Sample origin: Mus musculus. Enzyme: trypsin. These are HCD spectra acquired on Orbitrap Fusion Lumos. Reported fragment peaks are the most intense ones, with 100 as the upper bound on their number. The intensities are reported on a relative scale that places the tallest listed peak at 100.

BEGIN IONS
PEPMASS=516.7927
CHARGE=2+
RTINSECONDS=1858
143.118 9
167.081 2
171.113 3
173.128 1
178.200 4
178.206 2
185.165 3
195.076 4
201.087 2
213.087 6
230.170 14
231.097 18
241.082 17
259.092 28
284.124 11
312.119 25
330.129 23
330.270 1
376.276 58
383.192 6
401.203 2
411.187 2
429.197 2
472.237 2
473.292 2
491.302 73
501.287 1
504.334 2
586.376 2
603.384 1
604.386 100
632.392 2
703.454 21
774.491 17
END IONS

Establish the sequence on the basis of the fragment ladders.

Precursor (2+) at m/z 516.7927: neutral mass 1031.571 Da.

y series, reading in from the C-terminus, initial value water plus a proton (19.018):
y1 376.276: +357.258 = K(+229.16)
y2 491.302: +115.026 = D
y3 604.386: +113.084 = L/I
y4 703.454: +99.068 = V
y5 774.491: +71.037 = A
Remainder from the last y ion to MH+: 258.09 = tentatively E + E

b series read N-terminus first; origin at a proton (1.007):
b2 259.092: +258.085 = tentatively E + E
b3 330.129: +71.037 = A
b4 429.197: +99.068 = V
Between the last b ion and the whole peptide (MH+ - H2O): 585.37 = an unread stretch

Partial sequence: [gap 258.085]AVLDK[TMT6plex]. L stands for leucine or isoleucine, which have the same mass.

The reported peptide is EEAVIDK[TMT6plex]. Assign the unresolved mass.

EE accounts for the 258.085 gap (calc. 258.085).
Whole peptide: calculated 1031.570 Da, measured 1031.571.

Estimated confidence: 0.98
Fragment assignments: y1+ 376.276 | y2+ 491.302 | y3+ 604.386 | y4+ 703.454 | y5+ 774.491 | b2+ 259.092 | b3+ 330.129 | b4+ 429.197 | y2-H2O+ 473.292 | y3-H2O+ 586.376 | b2-H2O+ 241.082 | b3-H2O+ 312.119 | b4-H2O+ 411.187 | a2+ 231.097 | a4+ 401.203 | internal AV-CO 143.118 | internal AV 171.113 | internal EA 201.087 | intact tag 230.170